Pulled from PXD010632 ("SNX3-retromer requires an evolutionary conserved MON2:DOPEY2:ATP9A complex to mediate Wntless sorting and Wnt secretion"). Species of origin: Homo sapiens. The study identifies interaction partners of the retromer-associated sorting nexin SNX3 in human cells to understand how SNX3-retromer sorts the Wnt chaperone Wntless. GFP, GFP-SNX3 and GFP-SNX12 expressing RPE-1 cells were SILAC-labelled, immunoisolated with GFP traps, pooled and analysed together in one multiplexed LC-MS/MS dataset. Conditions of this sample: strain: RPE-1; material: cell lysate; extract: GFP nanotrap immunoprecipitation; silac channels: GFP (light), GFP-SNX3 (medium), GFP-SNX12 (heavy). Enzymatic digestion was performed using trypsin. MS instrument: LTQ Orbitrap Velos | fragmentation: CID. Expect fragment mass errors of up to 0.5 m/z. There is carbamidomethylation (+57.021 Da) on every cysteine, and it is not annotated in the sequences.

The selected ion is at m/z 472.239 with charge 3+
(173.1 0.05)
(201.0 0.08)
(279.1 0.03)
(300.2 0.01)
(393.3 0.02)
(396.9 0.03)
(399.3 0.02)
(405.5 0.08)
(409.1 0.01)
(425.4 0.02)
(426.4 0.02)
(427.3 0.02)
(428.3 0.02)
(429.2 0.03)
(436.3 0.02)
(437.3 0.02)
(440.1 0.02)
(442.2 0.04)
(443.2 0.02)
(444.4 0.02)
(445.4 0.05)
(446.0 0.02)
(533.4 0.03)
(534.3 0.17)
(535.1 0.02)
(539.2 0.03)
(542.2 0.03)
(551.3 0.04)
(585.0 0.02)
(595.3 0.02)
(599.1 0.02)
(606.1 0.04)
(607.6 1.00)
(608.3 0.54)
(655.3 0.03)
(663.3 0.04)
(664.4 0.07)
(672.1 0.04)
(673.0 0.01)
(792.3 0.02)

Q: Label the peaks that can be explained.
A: 429.2 y3, 542.2 y4, 655.3 y5, 792.3 y6, 396.9 y6(2+), 534.3 y8(2+), 607.6 y9(2+), 201.0 b2, 663.3 y10-H2O(2+), 173.1 a2

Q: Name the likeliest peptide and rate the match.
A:
- AEFFQHLIEDR[Label:13C(6)15N(4)] (prob. 99%)

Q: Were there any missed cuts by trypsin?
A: Zero missed sites.

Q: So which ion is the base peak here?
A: m/z 607.6 is due to y9(2+), that is, the last 9 residues (FFQHLIEDR), charge 2+.

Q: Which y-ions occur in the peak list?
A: y3, y4, y5, y6, y8 and y9.

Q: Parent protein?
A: Protein transport protein Sec24B (SEC24B, O95487), residues 1238 to 1248.